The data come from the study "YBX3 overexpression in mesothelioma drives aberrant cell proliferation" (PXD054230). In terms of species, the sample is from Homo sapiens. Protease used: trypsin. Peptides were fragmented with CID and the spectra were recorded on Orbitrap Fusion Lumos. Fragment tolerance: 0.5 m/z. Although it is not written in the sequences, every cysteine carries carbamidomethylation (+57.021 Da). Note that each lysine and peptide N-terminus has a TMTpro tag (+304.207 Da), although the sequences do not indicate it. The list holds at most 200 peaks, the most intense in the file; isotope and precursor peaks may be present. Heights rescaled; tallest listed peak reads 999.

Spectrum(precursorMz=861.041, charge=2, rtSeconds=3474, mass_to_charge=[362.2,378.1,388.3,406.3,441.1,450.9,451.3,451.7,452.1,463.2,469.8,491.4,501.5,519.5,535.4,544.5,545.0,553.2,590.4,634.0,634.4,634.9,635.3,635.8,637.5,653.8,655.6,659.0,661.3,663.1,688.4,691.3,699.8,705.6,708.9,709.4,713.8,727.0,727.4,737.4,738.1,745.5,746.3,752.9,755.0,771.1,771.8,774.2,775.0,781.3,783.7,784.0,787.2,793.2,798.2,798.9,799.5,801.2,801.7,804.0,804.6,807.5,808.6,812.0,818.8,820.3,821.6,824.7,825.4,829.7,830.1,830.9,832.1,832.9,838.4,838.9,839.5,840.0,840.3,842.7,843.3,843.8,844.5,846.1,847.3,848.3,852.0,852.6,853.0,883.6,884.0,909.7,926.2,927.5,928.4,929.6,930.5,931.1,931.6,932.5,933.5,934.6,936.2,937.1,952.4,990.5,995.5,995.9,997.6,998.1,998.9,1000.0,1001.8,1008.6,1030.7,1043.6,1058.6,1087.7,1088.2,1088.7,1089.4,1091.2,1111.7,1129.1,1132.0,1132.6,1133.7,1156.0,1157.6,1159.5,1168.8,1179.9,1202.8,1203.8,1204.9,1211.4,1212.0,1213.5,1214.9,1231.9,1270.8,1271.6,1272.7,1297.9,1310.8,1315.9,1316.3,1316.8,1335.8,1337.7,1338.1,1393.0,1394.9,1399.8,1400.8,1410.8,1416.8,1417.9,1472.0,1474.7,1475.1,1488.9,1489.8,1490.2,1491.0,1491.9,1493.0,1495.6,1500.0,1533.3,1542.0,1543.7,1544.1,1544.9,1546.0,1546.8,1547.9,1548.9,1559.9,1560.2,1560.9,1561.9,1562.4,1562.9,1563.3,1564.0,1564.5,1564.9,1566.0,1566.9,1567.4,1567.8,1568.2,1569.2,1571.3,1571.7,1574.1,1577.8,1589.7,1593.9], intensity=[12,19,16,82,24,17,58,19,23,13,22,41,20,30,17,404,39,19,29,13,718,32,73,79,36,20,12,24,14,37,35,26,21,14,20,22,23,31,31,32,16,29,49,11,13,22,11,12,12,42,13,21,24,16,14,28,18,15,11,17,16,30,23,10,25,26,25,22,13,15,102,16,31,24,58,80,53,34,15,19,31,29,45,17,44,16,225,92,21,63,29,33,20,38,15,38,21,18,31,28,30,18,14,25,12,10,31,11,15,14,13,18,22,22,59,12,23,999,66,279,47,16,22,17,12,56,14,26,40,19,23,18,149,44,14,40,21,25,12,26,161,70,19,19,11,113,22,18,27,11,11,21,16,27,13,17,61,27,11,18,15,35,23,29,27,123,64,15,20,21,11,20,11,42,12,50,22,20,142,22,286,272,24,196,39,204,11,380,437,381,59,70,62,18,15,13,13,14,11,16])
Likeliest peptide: TLDGFKK
ID confidence: 99%
PTMs: only the fixed ones | Molecular formula: C61[13C]21H136N12[15N]6O20 | Theoretical neutral mass: 1720.0705 Da | Bond coverage: 6 of 6 | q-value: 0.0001 | Protein: Protein disulfide-isomerase (P4HB, P07237) | Location: 462-468 | Order taken from the database: none
Fragment matches:
406.3,b1
451.3,y1
491.4,a2
519.5,b2
544.5,y4++
634.4,b3
852.0,parent-H2O++
883.6,y2
1030.7,y3
1087.7,y4
1202.8,y5
1203.8,y5 M+1
1270.8,b6
1271.6,b6 M+1
1315.9,y6